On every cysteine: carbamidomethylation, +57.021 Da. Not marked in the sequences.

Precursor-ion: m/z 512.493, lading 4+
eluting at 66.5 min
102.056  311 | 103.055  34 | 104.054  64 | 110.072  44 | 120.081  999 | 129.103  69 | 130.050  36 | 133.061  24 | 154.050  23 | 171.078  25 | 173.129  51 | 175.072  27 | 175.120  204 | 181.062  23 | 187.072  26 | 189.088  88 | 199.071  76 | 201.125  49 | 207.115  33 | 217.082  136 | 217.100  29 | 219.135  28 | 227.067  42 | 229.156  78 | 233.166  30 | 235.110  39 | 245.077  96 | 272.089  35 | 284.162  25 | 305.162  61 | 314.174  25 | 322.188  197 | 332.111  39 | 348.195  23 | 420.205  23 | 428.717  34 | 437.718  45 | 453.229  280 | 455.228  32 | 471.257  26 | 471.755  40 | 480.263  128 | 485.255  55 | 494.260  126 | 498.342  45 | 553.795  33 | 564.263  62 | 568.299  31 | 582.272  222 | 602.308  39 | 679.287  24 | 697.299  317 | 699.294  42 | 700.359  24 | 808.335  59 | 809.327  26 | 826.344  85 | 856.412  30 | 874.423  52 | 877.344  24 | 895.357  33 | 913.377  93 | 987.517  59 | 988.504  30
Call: KKQEADSSLFSEDEMFR
Match confidence: 99%
Other possibilities: n/a
Modified residues: none
Chemical formula: C87H135N23O32S
Theoretical neutral mass: 2045.9364 Da
Bonds covered: 11 of 16
Interpreted peaks:
- 102.056: immonium E
- 104.054: immonium M
- 120.081: immonium F
- 129.103: b2++
- 173.129: int. SL-CO
- 175.072: int. SS
- 175.120: y1
- 187.072: int. AD
- 189.088: int. SE-CO
- 199.071: int. SE-H2O
- 201.125: int. SL
- 207.115: int. FS-CO
- 217.082: int. SE
- 217.100: int. FS-H2O
- 227.067: int. ED-H2O
- 235.110: int. FS
- 245.077: int. ED
- 305.162: y2-NH3
- 322.188: y2
- 332.111: int. SED
- 348.195: int. SLF
- 428.717: b8-H2O++
- 437.718: b8++
- 453.229: y3
- 485.255: b9-H2O++
- 494.260: b9++
- 564.263: y4-H2O
- 582.272: y4
- 602.308: b11-H2O++
- 679.287: y5-H2O
- 697.299: y5
- 700.359: b6
- 808.335: y6-H2O
- 826.344: y6
- 856.412: b8-H2O
- 874.423: b8
- 895.357: y7-H2O
- 913.377: y7
- 987.517: b9

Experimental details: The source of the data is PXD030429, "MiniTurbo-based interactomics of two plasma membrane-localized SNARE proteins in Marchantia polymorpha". Source organism: Marchantia polymorpha. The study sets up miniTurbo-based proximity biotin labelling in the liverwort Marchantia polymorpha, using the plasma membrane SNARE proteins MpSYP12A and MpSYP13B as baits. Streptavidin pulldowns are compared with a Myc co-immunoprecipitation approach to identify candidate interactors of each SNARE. The peptides come from proteins digested with trypsin. Fragmentation by HCD; spectra measured on Q Exactive.